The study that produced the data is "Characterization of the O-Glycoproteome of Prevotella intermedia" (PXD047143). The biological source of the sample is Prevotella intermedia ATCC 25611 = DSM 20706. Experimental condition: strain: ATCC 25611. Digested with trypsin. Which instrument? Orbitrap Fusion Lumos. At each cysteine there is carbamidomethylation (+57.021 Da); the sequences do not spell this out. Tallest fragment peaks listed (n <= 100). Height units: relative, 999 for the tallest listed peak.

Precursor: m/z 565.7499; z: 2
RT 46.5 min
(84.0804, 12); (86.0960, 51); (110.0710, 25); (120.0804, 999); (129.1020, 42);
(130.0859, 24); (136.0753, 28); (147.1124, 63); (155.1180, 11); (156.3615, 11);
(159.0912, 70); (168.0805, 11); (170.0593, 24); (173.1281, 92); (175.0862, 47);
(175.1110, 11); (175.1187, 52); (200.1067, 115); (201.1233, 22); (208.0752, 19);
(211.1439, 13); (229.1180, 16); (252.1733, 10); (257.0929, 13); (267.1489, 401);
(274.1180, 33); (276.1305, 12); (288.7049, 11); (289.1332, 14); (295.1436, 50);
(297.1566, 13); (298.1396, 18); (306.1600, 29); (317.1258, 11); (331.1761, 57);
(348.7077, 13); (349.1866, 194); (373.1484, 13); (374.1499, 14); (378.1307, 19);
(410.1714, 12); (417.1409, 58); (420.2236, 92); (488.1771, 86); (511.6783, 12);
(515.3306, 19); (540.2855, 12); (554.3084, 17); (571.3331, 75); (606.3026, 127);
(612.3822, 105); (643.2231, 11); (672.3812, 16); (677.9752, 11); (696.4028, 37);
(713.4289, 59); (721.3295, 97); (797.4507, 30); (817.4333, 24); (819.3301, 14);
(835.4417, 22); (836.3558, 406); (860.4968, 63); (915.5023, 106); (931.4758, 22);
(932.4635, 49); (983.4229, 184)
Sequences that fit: {"FFDDWAW[+15.9949]K": "90%"}
Theoretical neutral mass: 1129.4869 Da
Cleavages seen: 7 of 7
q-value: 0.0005
Observed mass: 1129.485 Da
Fragment matches: Imm-F at 120.0804 | y6 at 836.3558 | a2 at 267.1489 | y2 at 349.1866 | y7 at 983.4229 | y4 at 606.3026 | y5 at 721.3295 | y3 at 420.2236 | internal DDWA at 488.1771 | Imm-W at 159.0912 | y1 at 147.1124 | internal DDW at 417.1409 | y2-H2O at 331.1761 | b2 at 295.1436 | y1-H2O at 129.1020 | internal AW[+15.9949] at 274.1180 | y1-NH3 at 130.0859 | internal FDD at 378.1307 | y6-NH3 at 819.3301 | internal DWA at 373.1484 | Imm-K-NH3 at 84.0804 | b3 at 410.1714